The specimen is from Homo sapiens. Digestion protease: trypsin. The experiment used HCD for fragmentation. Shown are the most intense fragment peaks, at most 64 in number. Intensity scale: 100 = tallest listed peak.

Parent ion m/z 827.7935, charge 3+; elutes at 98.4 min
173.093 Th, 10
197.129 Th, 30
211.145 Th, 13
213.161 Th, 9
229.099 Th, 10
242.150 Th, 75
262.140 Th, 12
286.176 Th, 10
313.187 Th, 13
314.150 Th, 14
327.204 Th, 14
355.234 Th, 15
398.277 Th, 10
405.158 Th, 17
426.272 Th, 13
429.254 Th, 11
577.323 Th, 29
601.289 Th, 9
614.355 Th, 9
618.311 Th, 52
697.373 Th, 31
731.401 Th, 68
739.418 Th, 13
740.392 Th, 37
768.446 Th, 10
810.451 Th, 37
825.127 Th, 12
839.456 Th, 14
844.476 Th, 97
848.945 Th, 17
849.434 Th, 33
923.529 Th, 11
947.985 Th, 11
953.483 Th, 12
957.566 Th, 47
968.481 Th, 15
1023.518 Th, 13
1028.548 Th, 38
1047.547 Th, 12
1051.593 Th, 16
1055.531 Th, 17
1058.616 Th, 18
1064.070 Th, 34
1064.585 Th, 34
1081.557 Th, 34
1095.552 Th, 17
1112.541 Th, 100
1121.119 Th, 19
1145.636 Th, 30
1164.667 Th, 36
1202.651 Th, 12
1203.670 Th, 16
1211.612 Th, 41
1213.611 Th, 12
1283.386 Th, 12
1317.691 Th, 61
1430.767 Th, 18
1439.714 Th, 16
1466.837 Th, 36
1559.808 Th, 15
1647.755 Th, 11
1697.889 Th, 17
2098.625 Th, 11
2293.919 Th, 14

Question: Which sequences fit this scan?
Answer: AAVLAFLVHELN(+0.98)GSTLIINEIDK
Probability: 99%

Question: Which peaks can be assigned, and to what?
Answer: 213.161 (internal-VL) | 242.150 (b3) | 262.140 (y2) | 355.234 (b4) | 398.277 (a5) | 426.272 (b5) | 601.289 (y5-NH3) | 618.311 (y5) | 731.401 (y6) | 810.451 (b16-H2O²⁺) | 844.476 (y7) | 848.945 (y15²⁺) | 923.529 (b18-H2O²⁺) | 957.566 (y8) | 1028.548 (y18²⁺) | 1051.593 (b10) | 1058.616 (y9) | 1064.070 (y19²⁺) | 1145.636 (y10) | 1164.667 (b11) | 1202.651 (y11) | 1317.691 (y12) | 1430.767 (y13) | 1559.808 (y14)

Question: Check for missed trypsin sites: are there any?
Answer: Zero.

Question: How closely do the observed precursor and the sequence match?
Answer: The calculated m/z comes out at 827.7915, for an error of +2.4 ppm.

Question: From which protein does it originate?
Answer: Bromodomain adjacent to zinc finger domain protein 2A (BAZ2A, Q9UIF9), residues 972 to 994.